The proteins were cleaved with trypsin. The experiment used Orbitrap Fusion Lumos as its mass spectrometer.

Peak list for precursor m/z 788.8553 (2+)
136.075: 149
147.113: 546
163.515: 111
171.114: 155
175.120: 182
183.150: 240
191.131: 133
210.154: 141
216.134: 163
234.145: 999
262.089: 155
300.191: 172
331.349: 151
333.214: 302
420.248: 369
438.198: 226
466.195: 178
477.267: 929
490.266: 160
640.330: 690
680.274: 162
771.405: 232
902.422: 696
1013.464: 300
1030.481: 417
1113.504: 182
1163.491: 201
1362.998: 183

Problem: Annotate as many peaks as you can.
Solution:
m/z 147.113: y1 +K
m/z 234.145: y2 +S
m/z 333.214: y3 +V
m/z 420.248: y4 +S
m/z 477.267: y5 +G
m/z 640.330: y6 +Y
m/z 902.422: y8 +DF
m/z 1030.481: y9 +Q
m/z 171.114: b2 +LG
m/z 216.134: y2-H2O
m/z 1013.464: y9-NH3
m/z 136.075: imm. Y

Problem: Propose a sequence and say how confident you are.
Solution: LGDNM(ox)QDFYGSVSK
Match confidence: very strong

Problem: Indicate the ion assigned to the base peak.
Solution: The ion y2 gives the peak at m/z 234.145; it corresponds to the last 2 residues (SK), charge 1+.

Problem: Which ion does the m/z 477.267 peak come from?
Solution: m/z 477.267 is assigned as y5, that is, the last 5 residues (GSVSK), charge 1+.

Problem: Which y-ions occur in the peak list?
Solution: y1, y2, y3, y4, y5, y6, y8 and y9.